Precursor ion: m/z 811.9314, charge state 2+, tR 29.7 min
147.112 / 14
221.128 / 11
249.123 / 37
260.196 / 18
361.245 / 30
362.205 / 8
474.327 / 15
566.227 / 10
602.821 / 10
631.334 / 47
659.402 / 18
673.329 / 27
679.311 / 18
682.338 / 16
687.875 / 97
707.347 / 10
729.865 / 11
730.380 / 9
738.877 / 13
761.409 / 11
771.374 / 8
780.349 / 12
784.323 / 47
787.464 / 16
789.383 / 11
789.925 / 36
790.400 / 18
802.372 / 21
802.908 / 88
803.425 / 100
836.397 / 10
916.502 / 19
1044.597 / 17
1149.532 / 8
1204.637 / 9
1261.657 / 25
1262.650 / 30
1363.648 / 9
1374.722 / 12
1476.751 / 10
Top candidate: TFIGC[Carbamidomethyl]KEQGQITLK
Probability: 0.99
Monoisotopic mass: 1621.8498 Da | Error: -0.9 ppm | Cleavages seen: 12 of 13
Interpreted peaks: p-NH3^2+ (803.43); y12^2+ (687.88); y11^2+ (631.33); b2 (249.12); y3 (361.25); y11 M+1 (1262.65); b12-H2O^2+ (673.33); y11 (1261.66); y8 (916.50); y6 (659.40); y2 (260.20); y9 (1044.60); y7 (787.46); b12^2+ (682.34); y4 (474.33); y1 (147.11); b13^2+ (738.88); y12 (1374.72); a2 (221.13); y13^2+ (761.41); b13-H2O^2+ (729.87); b7 (836.40); b6 (707.35); y10^2+ (602.82); b13 (1476.75); b12 (1363.65); y10 (1204.64); b13-NH3^2+ (730.38); b10 (1149.53); b3 (362.21)

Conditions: Recorded for this sample: run type: standard. Fragmented using HCD. No biological sample was used; the peptides were synthesised.